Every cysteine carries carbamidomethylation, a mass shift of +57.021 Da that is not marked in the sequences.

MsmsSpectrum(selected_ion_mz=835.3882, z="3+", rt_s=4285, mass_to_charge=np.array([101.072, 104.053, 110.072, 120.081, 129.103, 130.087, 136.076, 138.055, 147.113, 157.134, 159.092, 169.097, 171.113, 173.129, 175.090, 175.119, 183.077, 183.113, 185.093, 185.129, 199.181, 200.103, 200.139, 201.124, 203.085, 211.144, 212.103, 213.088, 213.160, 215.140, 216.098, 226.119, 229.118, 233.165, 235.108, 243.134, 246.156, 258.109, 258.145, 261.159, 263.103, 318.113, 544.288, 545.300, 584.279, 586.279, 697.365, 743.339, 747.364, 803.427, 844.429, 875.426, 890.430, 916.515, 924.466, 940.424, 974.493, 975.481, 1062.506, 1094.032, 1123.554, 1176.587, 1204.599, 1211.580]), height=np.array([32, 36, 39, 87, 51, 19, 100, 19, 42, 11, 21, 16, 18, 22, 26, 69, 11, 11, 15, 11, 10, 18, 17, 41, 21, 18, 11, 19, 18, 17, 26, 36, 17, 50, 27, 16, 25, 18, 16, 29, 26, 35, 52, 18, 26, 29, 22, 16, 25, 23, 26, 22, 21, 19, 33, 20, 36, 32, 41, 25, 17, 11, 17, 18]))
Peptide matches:
- MADPQSIQESQNLSMFLANHN[+0.9840]K	possible, 50%
- MADPQSIQESQNLSMFLAN[+0.9840]HNK	unlikely, 35%
The fragments leave the site open.
Source protein: Cytoplasmic FMR1-interacting protein 1 (CYFIP1, Q7L576)
Position in protein: 198-219
Protein's organism: Homo sapiens
Observed mass: 2503.143 Da
Interpreted peaks under the best match: {"Q immonium": 101.072, "M immonium": 104.053, "H immonium": 110.072, "F immonium": 120.081, "y1-H2O": 129.103, "y1-NH3": 130.087, "y1": 147.113, "a2": 175.090, "y3++": 200.103, "b2": 203.085, "b3": 318.113, "y5": 584.279, "y6": 697.365, "b7": 743.339, "y7": 844.429, "y8": 975.481, "y9": 1062.506, "y19++": 1094.032}

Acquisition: Organism(s): Homo sapiens. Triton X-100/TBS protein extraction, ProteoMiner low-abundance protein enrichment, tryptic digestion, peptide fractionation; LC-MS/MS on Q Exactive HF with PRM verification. The sample: material: kidney tissue; method: LC-MS/MS, Q Exactive HF. Proteolytic enzyme: trypsin. Note that fragmentation was by HCD.